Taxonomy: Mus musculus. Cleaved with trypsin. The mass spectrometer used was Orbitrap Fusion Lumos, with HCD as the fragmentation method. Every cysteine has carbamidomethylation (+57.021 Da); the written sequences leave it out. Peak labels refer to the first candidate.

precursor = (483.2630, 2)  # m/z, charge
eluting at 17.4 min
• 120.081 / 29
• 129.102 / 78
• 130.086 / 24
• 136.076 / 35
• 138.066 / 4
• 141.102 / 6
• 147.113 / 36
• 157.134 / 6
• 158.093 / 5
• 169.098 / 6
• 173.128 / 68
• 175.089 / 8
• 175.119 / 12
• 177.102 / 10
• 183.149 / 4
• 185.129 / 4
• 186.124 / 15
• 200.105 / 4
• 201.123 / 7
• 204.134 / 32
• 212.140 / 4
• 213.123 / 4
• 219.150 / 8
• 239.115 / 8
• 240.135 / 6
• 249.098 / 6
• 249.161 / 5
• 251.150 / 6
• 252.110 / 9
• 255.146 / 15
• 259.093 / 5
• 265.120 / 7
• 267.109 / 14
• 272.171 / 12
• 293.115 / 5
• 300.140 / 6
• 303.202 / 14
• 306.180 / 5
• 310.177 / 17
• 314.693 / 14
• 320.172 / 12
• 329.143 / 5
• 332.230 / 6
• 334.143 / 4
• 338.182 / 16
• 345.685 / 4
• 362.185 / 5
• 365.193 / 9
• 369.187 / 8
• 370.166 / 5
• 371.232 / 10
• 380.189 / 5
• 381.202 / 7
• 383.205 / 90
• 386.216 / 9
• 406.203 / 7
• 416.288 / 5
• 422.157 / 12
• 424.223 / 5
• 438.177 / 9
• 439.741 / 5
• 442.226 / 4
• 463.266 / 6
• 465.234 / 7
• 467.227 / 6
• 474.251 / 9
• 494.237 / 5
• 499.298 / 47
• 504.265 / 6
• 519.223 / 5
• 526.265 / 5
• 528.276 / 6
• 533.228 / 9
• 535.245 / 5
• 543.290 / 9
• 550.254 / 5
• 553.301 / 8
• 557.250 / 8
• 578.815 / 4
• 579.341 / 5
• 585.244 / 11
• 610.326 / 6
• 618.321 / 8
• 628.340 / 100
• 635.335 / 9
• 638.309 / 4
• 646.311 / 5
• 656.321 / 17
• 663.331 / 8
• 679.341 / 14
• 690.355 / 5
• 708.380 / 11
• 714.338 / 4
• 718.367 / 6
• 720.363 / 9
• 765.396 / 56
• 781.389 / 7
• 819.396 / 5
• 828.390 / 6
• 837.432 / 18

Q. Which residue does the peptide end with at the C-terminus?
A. R, arginine.

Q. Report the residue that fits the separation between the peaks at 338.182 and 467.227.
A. The match is glutamate (E): gap 129.045, residue mass 129.043.

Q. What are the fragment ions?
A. {"158.093": "y1-NH3", "173.128": "a2", "175.119": "y1", "201.123": "b2", "255.146": "y2-NH3", "272.171": "y2", "320.172": "b3-H2O", "338.182": "b3", "369.187": "y3-NH3", "383.205": "y6++", "386.216": "y3", "439.741": "y7++", "467.227": "b4", "474.251": "prec-H2O++", "494.237": "internal HELN", "499.298": "y4", "610.326": "y5-H2O", "628.340": "y5", "765.396": "y6"}

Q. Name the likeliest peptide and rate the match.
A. SLHELNPR
Estimated confidence: almost certain, 99%